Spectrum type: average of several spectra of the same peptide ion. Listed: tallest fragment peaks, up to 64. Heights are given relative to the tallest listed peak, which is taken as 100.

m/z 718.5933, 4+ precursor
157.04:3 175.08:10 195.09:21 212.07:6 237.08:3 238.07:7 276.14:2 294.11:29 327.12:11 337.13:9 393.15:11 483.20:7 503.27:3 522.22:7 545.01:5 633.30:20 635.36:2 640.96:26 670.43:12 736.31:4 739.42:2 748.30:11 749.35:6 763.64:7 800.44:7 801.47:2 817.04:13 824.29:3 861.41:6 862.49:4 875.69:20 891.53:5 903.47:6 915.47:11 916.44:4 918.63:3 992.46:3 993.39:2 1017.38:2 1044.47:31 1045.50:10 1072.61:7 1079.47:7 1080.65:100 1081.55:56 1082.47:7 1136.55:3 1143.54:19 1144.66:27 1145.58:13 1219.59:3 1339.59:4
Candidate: TQPGTVKPEEGDRHPYSMLDC(cam)VAQR
ID confidence: 99%
Modifications: carbamidomethylation on C21 | Formula: C120H191N37O41S2 | Calculated mass: 2870.3440 Da | Cleavages seen: 12 of 24 | Residues whose order the peaks leave open: T1-P3, G4-V6, P8-D12, R13-H14, P15-Y16, V22-Q24
Fragment ions: 157.04 = y1-H2O; 175.08 = y1; 212.07 = b2-H2O; 237.08 = y4 2+; 327.12 = b3; 633.30 = y5; 670.43 = y11 2+; 748.30 = y6; 749.35 = y6 13C; 817.04 = y13 2+; 861.41 = y7; 862.49 = y7 13C; 875.69 = y23-H2O 3+ or y23-NH3 3+; 992.46 = y8; 993.39 = y8 13C; 1079.47 = y9; 1080.65 = y18 2+; 1144.66 = y19 2+; 1339.59 = y11

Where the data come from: This sample is of Zea mays origin. Dissociation method: HCD. MS2 resolution: low (0.5 m/z tolerance).